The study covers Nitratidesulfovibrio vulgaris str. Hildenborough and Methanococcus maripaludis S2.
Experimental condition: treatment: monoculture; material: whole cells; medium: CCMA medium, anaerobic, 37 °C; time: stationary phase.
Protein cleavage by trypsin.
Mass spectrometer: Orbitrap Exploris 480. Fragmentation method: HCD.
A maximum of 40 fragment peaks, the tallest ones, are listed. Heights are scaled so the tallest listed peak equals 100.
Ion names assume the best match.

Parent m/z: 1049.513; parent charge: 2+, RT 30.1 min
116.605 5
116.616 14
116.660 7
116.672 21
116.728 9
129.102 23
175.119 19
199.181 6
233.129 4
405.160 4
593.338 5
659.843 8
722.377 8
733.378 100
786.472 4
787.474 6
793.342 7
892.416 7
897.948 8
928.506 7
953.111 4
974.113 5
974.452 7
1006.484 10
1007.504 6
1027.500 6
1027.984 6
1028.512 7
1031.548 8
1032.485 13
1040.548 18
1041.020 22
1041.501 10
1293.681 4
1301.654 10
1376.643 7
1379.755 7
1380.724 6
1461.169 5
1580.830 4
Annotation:
y12^2+	733.378
y1	175.119
y11-NH3	1301.654
y11^2+	659.843
y6	722.377
y15^2+	897.948
b12	1376.643
y5	593.338
b4	405.160
First choice: SSETLDFPVERDETFAVR
Match probability: 90%
PTMs: none | Calculated mass: 2097.0015 Da | Matched intensity: 39% | Protein: tRNA (guanine(10)-N(2))-dimethyltransferase (MMP0149, Q6M0W9) | Residues: 92-109 | Neutral mass: 2097.011 Da